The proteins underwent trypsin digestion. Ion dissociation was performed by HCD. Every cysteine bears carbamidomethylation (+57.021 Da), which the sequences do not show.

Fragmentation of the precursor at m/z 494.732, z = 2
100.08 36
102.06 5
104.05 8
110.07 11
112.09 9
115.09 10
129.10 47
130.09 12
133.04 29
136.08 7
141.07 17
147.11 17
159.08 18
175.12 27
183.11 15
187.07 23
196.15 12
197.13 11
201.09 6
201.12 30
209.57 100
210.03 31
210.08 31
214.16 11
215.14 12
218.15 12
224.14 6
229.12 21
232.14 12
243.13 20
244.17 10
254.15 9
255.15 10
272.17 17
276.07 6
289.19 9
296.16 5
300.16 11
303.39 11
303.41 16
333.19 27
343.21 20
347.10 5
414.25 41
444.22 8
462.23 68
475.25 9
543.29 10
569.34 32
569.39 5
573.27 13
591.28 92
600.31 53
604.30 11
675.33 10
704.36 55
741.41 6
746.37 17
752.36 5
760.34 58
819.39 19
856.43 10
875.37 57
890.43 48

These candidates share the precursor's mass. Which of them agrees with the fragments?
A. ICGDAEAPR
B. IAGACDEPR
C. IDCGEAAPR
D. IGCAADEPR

The peptide is IDCGEAAPR (C). The b and y ions that match come to 5 for A, 3 for B, 9 for C and 3 for D.

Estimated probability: 99%
What each peak is: y1 +R 175.12, y2 +P 272.17, y3 +A 343.21, y4 +A 414.25, y5 +E 543.29, y6 +G 600.31, y7 +C 760.34, y8 +D 875.37, b2 +ID 229.12, y2-NH3 255.15, a2 201.12, internal CGE 347.10, imm(E) 102.06, imm(R-NH3) 112.09, imm(C(cam)) 133.04